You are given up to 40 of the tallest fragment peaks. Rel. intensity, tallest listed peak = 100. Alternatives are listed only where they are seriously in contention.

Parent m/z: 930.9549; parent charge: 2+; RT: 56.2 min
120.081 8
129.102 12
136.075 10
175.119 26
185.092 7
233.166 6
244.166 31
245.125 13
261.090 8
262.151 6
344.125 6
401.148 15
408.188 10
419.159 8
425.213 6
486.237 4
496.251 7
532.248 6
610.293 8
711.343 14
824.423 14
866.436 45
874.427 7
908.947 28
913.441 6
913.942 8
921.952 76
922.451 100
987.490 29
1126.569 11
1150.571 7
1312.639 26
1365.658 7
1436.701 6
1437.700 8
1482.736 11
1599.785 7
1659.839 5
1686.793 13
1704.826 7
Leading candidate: EMTGIWRYLTNAYSR
ID confidence: very strong
Modifications: none
Matched intensity: 80%
Bonds covered: 12 of 14
Organism: Homo sapiens
Observed mass: 1859.895 Da
Order not shown by the fragments: T3-G4, W6-R7
Fragment ions:
120.081 8 ?
129.102 12 ?
136.075 10 imm Y
175.119 26 y1
185.092 7 ?
233.166 6 ?
244.166 31 ?
245.125 13 y2-NH3
261.090 8 b2
262.151 6 y2
344.125 6 b3-H2O
401.148 15 b4-H2O
408.188 10 y3-NH3
419.159 8 b4
425.213 6 y3
486.237 4 ?
496.251 7 y4
532.248 6 b5
610.293 8 y5
711.343 14 y6
824.423 14 y7
866.436 45 y14 2+
874.427 7 b7
908.947 28 ?
913.441 6 ?
913.942 8 ?
921.952 76 prec-H2O 2+
922.451 100 prec-NH3 2+
987.490 29 y8
1126.569 11 y9-NH3
1150.571 7 b9
1312.639 26 y10-NH3
1365.658 7 b11
1436.701 6 b12
1437.700 8 b12 isotope
1482.736 11 y12-NH3
1599.785 7 ?
1659.839 5 ?
1686.793 13 b14
1704.826 7 ?

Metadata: Sampled organism(s): Homo sapiens. Enzymatic digestion was performed using trypsin. Acquired with HCD fragmentation.